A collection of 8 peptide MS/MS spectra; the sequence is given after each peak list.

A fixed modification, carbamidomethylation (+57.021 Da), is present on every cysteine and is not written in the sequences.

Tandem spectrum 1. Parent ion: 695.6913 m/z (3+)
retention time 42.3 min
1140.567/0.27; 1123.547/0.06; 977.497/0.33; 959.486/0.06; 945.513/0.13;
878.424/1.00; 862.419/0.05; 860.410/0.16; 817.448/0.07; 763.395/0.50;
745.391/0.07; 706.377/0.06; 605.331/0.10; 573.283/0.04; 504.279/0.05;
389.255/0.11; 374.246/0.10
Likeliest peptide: LFLLDSGAQYVDGTTDITR
Confidence: high, 99%
Peaks accounted for: y8 (878.424); y7 (763.395); y9 (977.497); y10 (1140.567); y8-H2O (860.410); b9 (945.513); y3 (389.255); b3 (374.246); y5 (605.331); b8 (817.448); y7-H2O (745.391); y6 (706.377); y9-H2O (959.486); y10-NH3 (1123.547); y4 (504.279)

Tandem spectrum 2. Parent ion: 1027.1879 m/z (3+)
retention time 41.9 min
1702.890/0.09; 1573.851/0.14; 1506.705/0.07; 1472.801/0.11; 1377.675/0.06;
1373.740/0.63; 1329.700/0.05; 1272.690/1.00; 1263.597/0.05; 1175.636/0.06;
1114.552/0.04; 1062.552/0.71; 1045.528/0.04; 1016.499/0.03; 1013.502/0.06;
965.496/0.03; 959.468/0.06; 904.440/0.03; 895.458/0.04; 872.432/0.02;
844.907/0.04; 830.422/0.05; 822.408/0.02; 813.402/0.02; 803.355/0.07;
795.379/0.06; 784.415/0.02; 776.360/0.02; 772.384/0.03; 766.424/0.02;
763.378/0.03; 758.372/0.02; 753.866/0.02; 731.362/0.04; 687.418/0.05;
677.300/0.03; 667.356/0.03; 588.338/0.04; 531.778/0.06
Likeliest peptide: GPKPGFM(ox)VEGM(ox)TLETVTPIPYDVVNDLK
Confidence: fairly high, 90%
Peaks accounted for: y11 (1272.690); y9 (1062.552); y12 (1373.740); y14 (1573.851); y13 (1472.801); y15 (1702.890); b14 (1506.705); b15-H2O++ (795.379); b9 (959.468); b13 (1377.675); y9++ (531.778); y10 (1175.636); y6 (687.418); b8 (830.422); b7 (731.362); y9-NH3 (1045.528); b16-H2O++ (844.907); y5 (588.338); y8 (965.496); int PGFM(ox)VE (677.300); b17++ (904.440); b7-CH4SO (667.356); b10 (1016.499); b14++ (753.866); y7-H2O (784.415); b8-NH3 (813.402); b8-CH4SO (766.424)

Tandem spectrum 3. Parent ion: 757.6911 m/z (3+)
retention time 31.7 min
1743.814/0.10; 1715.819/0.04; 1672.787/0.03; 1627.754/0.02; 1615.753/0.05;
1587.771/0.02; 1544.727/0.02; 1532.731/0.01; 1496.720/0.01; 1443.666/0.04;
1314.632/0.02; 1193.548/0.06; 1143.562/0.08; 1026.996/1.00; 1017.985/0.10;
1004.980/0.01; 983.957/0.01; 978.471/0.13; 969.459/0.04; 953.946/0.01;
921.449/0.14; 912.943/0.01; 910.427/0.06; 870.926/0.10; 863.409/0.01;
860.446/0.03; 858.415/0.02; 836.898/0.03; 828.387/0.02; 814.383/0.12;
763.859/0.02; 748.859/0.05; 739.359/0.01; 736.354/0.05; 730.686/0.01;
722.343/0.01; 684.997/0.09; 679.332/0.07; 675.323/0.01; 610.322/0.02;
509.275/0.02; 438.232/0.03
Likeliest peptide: AM(ox)PNTLMFRPADGNETAGAYK
Confidence: high, 99%
Peaks accounted for: y19++ (1026.996); y17++ (921.449); y18++ (978.471); y15++ (814.383); y19-H2O++ (1017.985); y16++ (870.926); y19+++ (684.997); y9 (910.427); y12 (1193.548); y14++ (748.859); parent-CH4SO+++ (736.354); y18-H2O++ (969.459); y4 (438.232); y15 (1627.754); y5 (509.275); y6 (610.322); b8-CH4SO (858.415); y13++ (675.323); y17-NH3++ (912.943); y14 (1496.720); y7-NH3 (722.343); y7 (739.359)

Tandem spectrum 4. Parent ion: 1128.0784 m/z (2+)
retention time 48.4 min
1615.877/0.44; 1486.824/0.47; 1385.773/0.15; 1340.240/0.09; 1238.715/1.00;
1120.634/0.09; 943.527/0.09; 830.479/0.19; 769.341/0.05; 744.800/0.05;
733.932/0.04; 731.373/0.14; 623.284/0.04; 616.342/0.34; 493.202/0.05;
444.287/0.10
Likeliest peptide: M(ox)PTFFETFPVVLVDGDGIVR
Confidence: fairly high, 90%
Peaks accounted for: y12 (1238.715); y14 (1486.824); y15 (1615.877); y6 (616.342); y13 (1385.773); y7 (731.373); y4 (444.287); y9 (943.527)

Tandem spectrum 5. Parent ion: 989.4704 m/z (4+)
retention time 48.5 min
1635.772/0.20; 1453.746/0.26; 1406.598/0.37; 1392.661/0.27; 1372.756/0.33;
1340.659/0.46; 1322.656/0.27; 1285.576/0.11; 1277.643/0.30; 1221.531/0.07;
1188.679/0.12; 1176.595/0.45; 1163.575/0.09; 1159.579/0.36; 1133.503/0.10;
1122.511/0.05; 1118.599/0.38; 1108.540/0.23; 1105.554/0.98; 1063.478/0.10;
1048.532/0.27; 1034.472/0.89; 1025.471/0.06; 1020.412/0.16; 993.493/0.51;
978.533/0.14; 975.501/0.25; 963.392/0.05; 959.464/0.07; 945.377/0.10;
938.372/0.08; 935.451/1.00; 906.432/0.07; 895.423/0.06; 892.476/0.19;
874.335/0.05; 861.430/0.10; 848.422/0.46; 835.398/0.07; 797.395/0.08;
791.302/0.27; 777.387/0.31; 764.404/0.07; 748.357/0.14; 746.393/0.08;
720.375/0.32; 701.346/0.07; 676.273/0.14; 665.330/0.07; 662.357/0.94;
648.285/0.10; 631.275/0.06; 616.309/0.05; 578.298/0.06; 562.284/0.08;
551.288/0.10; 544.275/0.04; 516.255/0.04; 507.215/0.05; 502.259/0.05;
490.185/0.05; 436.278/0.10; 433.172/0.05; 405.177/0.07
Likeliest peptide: YLGPFSVQTPSYLTGEFPGDYGWDTAGLSADPEAFAK
Confidence: fairly high, 90%
Peaks accounted for: y9 (935.451); y11 (1105.554); y6 (662.357); y20++ (1034.472); b9 (993.493); b12 (1340.659); y8 (848.422); y12 (1176.595); b11-H2O (1159.579); y7 (777.387); y13 (1277.643); y10 (1048.532); b12-H2O (1322.656); y14 (1392.661); b13 (1453.746); b9-H2O (975.501); y16 (1635.772); int PGDYGW (676.273); b7-H2O (746.393); b7 (764.404); b6 (665.330); b5 (578.298); y20-H2O++ (1025.471); int PGDY (433.172); y10-NH3++ (516.255); y11-H2O++ (544.275)

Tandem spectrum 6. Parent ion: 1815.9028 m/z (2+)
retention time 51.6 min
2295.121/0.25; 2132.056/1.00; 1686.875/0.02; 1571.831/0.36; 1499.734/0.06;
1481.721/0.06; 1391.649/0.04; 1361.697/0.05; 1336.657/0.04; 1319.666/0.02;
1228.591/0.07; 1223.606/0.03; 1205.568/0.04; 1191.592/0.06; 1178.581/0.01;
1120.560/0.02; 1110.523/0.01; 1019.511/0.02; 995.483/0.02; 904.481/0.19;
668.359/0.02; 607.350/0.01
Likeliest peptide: VAGNGPLGEAEDLLYPGGSFDPLGLATDPEAFAELK
Confidence: fairly high, 90%
Peaks accounted for: y21 (2132.056); y15 (1571.831); y22 (2295.121); y8 (904.481); y11 (1191.592); b15 (1499.734); b15-H2O (1481.721); y13 (1361.697); b13-H2O (1205.568); b14 (1336.657); b13 (1223.606); y9 (1019.511); y16 (1686.875); y10 (1120.560); b14-NH3 (1319.666); b11 (995.483); b12 (1110.523); y5 (607.350)

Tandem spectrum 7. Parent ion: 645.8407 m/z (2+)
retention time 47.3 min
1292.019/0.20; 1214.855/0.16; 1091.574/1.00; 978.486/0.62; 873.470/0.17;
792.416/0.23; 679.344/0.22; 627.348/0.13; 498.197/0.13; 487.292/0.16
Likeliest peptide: AQLGEIFELDR
Confidence: fairly high, 90%
Peaks accounted for: y9 (1091.574); y8 (978.486); y6 (792.416); y5 (679.344)

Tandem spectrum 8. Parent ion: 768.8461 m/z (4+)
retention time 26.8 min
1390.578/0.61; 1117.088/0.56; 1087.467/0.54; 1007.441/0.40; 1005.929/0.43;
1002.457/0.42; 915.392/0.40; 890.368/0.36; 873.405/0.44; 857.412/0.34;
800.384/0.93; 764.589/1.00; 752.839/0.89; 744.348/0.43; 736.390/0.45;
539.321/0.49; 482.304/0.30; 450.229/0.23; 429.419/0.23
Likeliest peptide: ISREEEEEEEEDKQSYYVNM(ox)GHAVR
Confidence: fairly high, 90%
Peaks accounted for: parent-NH3++++ (764.589); y7 (800.384); b17++ (1087.467); y7-CH4SO (736.390); b7 (873.405); b6 (744.348); b16++ (1005.929); b8 (1002.457); b15-H2O++ (915.392); y8++ (450.229)

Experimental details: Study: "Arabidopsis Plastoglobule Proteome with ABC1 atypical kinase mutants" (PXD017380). Sample from Arabidopsis thaliana. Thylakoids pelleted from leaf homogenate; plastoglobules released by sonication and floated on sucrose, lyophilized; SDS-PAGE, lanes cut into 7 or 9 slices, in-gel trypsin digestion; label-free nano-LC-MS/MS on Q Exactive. Protease for the digest: trypsin. The data come from Q Exactive.